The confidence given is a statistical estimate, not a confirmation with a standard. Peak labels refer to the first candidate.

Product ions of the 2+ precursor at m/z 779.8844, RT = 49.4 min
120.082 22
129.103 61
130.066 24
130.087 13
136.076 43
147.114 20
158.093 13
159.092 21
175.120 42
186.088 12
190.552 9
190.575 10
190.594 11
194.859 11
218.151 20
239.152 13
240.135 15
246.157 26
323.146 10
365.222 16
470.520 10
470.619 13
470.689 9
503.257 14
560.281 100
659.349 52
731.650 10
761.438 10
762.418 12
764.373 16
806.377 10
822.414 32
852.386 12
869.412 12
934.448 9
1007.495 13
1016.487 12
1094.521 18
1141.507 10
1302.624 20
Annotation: y1 (147.114), y2 (218.151), y3 (365.222), y7 (869.412), y8 (1016.487), y11 (1302.624), y1-H2O (129.103), y1-NH3 (130.087), y7-NH3 (852.386), b2-H2O (239.152), b2-NH3 (240.135), imm. F (120.082), imm. W (159.092)
Top candidate: KQSAQFW[Dioxidation]NATFAK
Match probability: 85%
Runners-up: -
Molecular formula: C71H103N19O21; Intensity explained: 32%; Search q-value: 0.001; Source protein: Telomere-associated protein RIF1 (RIF1, Q5UIP0); Position in protein: 929-941; Protein's organism: Homo sapiens; Observed mass: 1557.754 Da; Order taken from the database: K1-Q2, S3-Q5, W7-T10

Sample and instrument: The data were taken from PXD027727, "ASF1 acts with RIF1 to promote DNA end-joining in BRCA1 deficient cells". Sample source (organism): Homo sapiens. Sample details: strain: HEK293T; material: cells; genotype: SFB tag knock-in at endogenous RIF1 N-terminus; treatment: bait: SFB-RIF1; extract: chromatin fraction, tandem affinity purification. Peptides were produced with trypsin as the protease. Instrument: Q Exactive HF (fragmentation by HCD).